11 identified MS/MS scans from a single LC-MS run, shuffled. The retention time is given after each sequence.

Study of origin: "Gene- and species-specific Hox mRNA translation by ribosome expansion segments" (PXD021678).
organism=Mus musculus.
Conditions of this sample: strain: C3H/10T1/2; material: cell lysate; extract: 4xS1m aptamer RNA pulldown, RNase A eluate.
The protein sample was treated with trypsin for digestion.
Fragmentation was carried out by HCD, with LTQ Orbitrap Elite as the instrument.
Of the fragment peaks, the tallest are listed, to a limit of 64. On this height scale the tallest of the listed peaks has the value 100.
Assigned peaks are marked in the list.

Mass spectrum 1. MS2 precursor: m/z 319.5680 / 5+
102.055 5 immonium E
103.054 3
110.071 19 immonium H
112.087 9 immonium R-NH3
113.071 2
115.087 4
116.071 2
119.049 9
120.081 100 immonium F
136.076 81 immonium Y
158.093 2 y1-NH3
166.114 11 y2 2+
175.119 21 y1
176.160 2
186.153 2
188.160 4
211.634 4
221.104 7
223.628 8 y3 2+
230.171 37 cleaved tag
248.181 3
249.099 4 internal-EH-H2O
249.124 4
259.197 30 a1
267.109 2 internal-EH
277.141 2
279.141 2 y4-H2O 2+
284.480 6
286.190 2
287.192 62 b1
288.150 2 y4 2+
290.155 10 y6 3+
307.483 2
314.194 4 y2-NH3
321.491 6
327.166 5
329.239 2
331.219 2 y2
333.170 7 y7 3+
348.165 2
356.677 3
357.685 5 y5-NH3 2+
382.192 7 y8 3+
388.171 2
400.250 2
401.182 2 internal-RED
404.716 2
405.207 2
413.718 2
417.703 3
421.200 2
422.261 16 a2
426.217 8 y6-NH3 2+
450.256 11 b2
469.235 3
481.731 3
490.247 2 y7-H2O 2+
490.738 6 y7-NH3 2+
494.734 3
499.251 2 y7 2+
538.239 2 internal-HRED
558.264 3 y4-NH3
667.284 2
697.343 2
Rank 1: (tmt)-GYFEHREDRR, probability 0.99
tR = 109.5 min

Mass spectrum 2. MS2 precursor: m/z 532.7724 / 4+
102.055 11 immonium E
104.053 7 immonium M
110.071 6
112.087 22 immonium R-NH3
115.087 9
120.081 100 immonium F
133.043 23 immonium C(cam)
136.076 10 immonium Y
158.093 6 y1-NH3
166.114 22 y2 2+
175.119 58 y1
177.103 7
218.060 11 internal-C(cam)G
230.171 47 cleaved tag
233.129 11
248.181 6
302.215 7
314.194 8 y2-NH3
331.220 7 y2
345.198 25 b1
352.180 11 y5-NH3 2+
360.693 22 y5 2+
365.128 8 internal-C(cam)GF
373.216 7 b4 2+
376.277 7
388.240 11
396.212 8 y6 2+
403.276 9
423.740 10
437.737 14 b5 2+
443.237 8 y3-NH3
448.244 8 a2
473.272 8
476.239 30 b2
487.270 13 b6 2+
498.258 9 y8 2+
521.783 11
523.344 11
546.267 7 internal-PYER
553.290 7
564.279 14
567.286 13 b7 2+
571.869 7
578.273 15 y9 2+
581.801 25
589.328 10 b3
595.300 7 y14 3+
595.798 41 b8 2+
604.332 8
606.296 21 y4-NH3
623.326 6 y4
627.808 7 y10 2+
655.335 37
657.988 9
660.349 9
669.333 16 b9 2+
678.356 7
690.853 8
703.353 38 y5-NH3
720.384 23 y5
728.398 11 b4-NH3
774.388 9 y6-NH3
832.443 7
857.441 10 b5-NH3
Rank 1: (tmt)-DMIREVC(cam)GFAPYERR, probability 0.99
tR = 148.4 min

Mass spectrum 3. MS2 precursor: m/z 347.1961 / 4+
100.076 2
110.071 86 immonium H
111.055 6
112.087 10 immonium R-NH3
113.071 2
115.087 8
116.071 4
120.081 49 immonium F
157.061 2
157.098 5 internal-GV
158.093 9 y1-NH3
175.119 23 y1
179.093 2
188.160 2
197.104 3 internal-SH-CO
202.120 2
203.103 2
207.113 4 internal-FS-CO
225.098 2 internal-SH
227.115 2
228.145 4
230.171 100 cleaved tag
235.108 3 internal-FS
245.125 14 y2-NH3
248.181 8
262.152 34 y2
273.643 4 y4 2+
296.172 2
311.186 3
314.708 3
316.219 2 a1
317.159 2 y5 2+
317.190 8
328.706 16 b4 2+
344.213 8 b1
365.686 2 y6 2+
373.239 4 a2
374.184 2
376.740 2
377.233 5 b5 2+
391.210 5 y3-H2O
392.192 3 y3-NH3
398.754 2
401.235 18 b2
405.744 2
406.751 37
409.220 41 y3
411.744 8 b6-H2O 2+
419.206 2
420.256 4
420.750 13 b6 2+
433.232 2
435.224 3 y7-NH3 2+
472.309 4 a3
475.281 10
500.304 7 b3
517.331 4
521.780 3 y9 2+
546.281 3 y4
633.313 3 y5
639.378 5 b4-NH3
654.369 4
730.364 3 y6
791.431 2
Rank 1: (tmt)-NGVRPSHFSR, probability 0.99
tR = 107.3 min

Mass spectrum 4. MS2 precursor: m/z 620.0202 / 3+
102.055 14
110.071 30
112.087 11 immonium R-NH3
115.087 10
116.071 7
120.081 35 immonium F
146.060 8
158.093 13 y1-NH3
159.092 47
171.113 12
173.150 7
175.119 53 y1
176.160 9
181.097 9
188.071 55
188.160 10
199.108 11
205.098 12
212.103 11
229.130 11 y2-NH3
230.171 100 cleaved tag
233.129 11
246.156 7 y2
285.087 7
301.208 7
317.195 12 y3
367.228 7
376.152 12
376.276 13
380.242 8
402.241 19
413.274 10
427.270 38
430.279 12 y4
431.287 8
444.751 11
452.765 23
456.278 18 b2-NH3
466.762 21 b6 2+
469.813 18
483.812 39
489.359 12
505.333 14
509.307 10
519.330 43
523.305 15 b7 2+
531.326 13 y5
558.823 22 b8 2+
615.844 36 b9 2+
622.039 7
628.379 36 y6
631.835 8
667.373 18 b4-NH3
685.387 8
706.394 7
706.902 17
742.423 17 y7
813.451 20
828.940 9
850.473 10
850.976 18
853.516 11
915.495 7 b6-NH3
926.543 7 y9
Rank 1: (tmt)-SRPNFTIANPTLAAR, probability 0.99
tR = 141.2 min

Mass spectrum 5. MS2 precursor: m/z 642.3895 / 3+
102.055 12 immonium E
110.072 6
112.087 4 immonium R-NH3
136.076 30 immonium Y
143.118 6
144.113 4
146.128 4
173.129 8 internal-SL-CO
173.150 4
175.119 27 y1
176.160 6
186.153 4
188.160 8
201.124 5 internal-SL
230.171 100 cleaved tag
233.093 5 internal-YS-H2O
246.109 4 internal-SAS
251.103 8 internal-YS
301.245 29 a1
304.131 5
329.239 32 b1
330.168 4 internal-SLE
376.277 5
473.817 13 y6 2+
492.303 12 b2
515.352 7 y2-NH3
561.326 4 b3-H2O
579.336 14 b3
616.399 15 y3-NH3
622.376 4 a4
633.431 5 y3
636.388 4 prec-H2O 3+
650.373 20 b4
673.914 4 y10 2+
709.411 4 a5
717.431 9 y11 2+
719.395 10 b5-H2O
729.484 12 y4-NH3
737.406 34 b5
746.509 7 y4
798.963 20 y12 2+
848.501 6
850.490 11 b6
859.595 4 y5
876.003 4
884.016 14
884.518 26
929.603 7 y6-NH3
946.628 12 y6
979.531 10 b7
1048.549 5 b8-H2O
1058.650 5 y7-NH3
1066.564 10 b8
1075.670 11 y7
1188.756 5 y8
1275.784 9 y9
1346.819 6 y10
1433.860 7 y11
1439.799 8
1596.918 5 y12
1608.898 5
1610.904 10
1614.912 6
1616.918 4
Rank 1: (tmt)-VYSASLESLLTK(tmt)R, probability 0.99
tR = 172.6 min

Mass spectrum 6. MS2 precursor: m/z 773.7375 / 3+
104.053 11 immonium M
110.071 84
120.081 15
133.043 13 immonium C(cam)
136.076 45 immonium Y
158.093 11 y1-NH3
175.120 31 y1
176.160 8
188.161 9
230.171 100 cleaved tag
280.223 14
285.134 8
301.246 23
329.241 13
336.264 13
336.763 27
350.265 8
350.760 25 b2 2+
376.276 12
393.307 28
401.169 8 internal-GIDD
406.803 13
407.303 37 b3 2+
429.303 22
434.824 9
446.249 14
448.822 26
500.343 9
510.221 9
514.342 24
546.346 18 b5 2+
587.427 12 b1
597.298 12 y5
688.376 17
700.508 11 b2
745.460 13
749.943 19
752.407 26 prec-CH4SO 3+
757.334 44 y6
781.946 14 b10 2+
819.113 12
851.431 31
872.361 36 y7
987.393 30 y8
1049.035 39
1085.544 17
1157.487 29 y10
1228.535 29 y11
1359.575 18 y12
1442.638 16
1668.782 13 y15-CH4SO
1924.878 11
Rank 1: (tmt)-K(tmt)LLM(ox)MAGIDDC(cam)YTSAR, probability 0.85; else (tmt)-K(tmt)LLMM(ox)AGIDDC(cam)YTSAR, probability 0.15
The doubt is over which residue is modified.
tR = 157.0 min

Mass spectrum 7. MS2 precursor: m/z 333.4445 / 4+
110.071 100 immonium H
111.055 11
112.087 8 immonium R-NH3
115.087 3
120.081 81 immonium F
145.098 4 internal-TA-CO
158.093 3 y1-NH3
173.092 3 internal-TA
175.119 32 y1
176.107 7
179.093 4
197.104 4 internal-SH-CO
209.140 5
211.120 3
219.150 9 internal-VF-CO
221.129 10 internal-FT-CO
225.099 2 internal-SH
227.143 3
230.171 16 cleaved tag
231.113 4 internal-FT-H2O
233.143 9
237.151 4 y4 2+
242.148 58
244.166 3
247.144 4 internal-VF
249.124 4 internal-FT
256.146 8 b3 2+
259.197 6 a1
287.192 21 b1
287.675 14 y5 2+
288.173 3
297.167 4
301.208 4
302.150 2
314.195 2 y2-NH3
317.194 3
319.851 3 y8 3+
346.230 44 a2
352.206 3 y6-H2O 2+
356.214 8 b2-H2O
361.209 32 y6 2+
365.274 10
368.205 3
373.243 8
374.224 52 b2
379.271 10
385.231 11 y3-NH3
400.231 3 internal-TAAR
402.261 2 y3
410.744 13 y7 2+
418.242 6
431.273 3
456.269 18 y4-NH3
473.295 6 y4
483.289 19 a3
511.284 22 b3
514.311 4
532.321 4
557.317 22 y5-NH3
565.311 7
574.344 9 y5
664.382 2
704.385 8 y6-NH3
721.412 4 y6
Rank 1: (tmt)-GSHVFTAARR, probability 0.99
tR = 109.5 min

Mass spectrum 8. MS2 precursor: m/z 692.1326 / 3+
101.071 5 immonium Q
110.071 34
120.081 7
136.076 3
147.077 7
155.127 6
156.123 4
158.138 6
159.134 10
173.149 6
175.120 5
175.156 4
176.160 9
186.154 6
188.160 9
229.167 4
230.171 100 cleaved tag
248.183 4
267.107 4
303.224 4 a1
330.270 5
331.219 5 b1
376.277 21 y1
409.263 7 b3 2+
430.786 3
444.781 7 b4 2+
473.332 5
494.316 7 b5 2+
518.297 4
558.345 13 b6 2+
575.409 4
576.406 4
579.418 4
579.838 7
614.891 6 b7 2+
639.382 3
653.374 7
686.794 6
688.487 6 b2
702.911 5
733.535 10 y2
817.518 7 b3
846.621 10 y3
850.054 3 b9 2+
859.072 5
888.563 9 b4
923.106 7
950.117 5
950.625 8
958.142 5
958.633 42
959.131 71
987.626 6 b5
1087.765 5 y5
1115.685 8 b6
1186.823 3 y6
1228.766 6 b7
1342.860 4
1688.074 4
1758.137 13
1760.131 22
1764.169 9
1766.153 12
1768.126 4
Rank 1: (tmt)-TK(tmt)EAVQLLK(tmt)K(tmt), probability 0.99
tR = 143.7 min

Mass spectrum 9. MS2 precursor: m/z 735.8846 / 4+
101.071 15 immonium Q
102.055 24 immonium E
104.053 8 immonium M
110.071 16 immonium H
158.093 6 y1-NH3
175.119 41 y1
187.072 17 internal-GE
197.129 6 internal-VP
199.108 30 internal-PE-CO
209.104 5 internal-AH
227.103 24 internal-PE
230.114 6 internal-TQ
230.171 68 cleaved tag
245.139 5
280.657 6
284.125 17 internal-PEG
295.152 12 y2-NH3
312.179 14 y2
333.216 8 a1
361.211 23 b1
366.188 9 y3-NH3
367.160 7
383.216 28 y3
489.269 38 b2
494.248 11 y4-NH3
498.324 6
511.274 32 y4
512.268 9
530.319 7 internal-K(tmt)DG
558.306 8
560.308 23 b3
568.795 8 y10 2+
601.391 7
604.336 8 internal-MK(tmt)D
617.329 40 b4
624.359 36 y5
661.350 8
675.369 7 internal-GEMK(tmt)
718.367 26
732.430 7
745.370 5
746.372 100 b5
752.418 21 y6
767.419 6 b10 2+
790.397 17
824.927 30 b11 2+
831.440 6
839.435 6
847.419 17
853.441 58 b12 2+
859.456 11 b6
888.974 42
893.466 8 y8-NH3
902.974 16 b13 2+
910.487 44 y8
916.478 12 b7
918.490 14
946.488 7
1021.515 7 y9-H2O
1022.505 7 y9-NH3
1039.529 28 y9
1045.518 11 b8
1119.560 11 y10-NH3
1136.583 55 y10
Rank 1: (tmt)-MQAGEIGEMK(tmt)DGVPEGTQLQAHR, probability 0.99
tR = 143.5 min

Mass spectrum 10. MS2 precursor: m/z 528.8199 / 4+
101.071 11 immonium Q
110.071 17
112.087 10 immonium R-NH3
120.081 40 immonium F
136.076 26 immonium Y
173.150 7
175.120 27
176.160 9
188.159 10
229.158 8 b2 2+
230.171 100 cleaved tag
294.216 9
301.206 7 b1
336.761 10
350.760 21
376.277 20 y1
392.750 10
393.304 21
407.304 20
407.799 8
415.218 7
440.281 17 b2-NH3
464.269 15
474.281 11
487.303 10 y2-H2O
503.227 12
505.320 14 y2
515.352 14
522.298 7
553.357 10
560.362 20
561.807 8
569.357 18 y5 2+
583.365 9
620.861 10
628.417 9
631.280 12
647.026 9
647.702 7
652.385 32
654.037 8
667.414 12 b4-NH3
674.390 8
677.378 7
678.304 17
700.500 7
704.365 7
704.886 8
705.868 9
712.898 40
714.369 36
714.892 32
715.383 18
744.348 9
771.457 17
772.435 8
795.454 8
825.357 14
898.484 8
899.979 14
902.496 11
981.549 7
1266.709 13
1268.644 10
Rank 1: (tmt)-ARLNQYFQK(tmt)EK(tmt), probability 0.99
tR = 136.1 min

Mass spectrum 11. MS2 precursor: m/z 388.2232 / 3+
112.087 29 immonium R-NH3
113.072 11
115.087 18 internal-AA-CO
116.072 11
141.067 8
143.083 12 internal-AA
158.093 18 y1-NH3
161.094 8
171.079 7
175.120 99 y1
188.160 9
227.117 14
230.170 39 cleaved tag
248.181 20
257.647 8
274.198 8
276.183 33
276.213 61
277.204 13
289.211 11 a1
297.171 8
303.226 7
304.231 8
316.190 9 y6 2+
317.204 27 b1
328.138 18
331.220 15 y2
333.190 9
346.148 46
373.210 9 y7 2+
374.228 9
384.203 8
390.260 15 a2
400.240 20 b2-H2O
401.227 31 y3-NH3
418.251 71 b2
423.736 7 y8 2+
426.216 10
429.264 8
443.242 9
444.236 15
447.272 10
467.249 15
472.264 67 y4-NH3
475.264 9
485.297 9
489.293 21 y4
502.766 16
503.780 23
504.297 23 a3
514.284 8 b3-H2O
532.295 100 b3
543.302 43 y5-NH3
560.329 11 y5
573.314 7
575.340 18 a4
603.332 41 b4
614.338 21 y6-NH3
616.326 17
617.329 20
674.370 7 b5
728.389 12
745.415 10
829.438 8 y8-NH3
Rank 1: (tmt)-STNAAASRR, probability 0.99
tR = 94.6 min